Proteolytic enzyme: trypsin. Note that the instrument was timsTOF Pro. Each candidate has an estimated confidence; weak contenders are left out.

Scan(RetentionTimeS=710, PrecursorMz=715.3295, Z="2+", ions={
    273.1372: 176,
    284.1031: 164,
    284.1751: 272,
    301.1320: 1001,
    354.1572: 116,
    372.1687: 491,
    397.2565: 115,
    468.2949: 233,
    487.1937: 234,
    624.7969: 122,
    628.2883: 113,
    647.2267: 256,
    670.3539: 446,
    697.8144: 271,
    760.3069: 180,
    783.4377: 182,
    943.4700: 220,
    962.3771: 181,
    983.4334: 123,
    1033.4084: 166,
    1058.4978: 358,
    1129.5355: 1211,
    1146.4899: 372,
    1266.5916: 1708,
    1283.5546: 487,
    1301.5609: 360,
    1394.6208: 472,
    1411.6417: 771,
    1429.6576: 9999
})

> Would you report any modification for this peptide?
Yes, namely carbamidomethylation on C5.

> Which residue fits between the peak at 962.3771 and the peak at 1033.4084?
They sit 71.0313 apart, and that matches alanine (A) (residue mass 71.0371).

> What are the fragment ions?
[(284.1751, "y2 +HK"), (397.2565, "y3 +L"), (468.2949, "y4 +A"), (670.3539, "y6 +SD"), (783.4377, "y7 +I"), (943.4700, "y8 +C[Carbamidomethyl]"), (1058.4978, "y9 +D"), (1129.5355, "y10 +A"), (1266.5916, "y11 +H"), (301.1320, "b2 +YH"), (372.1687, "b3 +A"), (487.1937, "b4 +D"), (647.2267, "b5 +C[Carbamidomethyl]"), (760.3069, "b6 +I"), (962.3771, "b8 +SD"), (1033.4084, "b9 +A"), (1146.4899, "b10 +L"), (1283.5546, "b11 +H"), (624.7969, "y11-H2O^2"), (354.1572, "b3-H2O"), (273.1372, "a2"), (1429.6576, "parent")]

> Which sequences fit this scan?
#1 YHADC[Carbamidomethyl]ISDALHK - 99%

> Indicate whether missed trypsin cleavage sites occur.
No missed cleavages.

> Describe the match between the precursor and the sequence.
Expected m/z 715.3301; deviation -0.8 ppm.

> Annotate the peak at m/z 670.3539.
The ion y6 gives the peak at m/z 670.3539; it corresponds to the last 6 residues (SDALHK), charge 1+.

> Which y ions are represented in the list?
y2, y3, y4, y6, y7, y8, y9, y10 and y11.